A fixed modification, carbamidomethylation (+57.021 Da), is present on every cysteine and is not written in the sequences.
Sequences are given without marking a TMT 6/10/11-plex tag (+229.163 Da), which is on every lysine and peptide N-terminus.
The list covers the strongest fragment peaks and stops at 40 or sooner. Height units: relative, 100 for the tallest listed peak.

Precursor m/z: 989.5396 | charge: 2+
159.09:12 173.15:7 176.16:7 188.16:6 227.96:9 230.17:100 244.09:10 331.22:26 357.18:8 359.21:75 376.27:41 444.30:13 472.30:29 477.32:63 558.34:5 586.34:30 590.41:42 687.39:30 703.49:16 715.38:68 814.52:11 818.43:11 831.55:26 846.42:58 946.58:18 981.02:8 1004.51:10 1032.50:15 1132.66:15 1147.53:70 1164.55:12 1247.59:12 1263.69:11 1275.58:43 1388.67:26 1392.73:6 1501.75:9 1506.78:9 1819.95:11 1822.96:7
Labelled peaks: 376.27 = y1 +K | 477.32 = y2 +T | 590.41 = y3 +I | 703.49 = y4 +I | 831.55 = y5 +Q | 946.58 = y6 +D | 1132.66 = y7 +W | 1263.69 = y8 +M | 1392.73 = y9 +E | 1506.78 = y10 +N | 359.21 = b1 +E | 472.30 = b2 +I | 586.34 = b3 +N | 715.38 = b4 +E | 846.42 = b5 +M | 1032.50 = b6 +W | 1147.53 = b7 +D | 1275.58 = b8 +Q | 1388.67 = b9 +I | 1501.75 = b10 +I | 814.52 = y5-NH3 | 331.22 = a1 | 444.30 = a2 | 558.34 = a3 | 687.39 = a4 | 818.43 = a5 | 1004.51 = a6 | 1247.59 = a8 | 981.02 = p-NH3++ | 244.09 = NE internal | 357.18 = INE internal | 159.09 = W immonium | 230.17 = cleaved tag
Best match: EINEMWDQIITK (confidence 99%)
Monoisotopic mass: 1977.0647 Da | Precursor error: -0.0 ppm | Cleavages seen: 11 of 11 | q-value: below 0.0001 | Organism: Drosophila melanogaster

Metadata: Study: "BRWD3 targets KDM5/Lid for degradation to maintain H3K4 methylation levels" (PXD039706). organism=Drosophila melanogaster. Recorded for this sample: material: embryos; time: 18-24 h after egg laying; extract: anti-HA immunoprecipitation; mixed conditions: BRWD3-HA IP and Oregon-R control IP, 3 replicates each. Digested with trypsin. These are HCD spectra acquired on Orbitrap Fusion.